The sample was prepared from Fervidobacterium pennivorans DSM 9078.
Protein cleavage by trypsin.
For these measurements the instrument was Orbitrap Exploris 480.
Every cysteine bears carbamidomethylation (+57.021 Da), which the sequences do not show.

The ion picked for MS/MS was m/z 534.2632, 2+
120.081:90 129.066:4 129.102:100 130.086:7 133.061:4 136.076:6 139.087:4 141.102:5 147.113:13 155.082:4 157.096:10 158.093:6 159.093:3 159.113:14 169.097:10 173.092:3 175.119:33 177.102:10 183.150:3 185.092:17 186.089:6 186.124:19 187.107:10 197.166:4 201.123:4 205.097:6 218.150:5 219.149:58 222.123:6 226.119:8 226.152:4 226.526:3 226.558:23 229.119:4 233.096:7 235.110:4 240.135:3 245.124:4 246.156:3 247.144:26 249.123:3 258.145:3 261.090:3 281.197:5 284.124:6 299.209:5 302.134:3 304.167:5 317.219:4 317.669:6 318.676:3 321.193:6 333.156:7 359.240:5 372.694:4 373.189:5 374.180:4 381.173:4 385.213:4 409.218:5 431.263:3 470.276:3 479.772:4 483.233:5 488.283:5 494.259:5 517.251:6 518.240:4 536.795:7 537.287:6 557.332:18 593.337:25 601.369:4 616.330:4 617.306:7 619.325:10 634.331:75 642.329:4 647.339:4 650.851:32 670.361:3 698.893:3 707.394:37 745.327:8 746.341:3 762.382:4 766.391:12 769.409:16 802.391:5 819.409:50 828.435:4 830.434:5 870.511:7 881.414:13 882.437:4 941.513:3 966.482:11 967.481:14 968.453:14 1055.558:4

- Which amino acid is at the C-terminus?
  K (lysine).

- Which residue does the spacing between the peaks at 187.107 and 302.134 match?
  Between the peaks lies a gap of 115.027, matching aspartate (D), for which the residue mass is 115.027.

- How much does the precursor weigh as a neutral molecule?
  The calculation (m/z − 1.00728) × 2 returns 1066.512 Da.

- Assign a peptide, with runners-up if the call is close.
  1) VSDFGMNVAK (confidence 0.98)

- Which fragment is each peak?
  {"147.113": "y1", "218.150": "y2", "317.219": "y3", "431.263": "y4", "619.325": "y6", "766.391": "y7", "881.414": "y8", "968.453": "y9", "187.107": "b2", "302.134": "b3", "129.102": "y1-H2O", "130.086": "y1-NH3", "201.123": "y2-NH3", "299.209": "y3-H2O", "169.097": "b2-H2O", "284.124": "b3-H2O", "159.113": "a2", "120.081": "imm F"}

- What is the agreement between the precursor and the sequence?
  Since the calculated m/z is 534.2631, the error works out to +0.1 ppm.

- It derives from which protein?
  Reverse gyrase (rgy, H9UDK4), residues 904 to 913.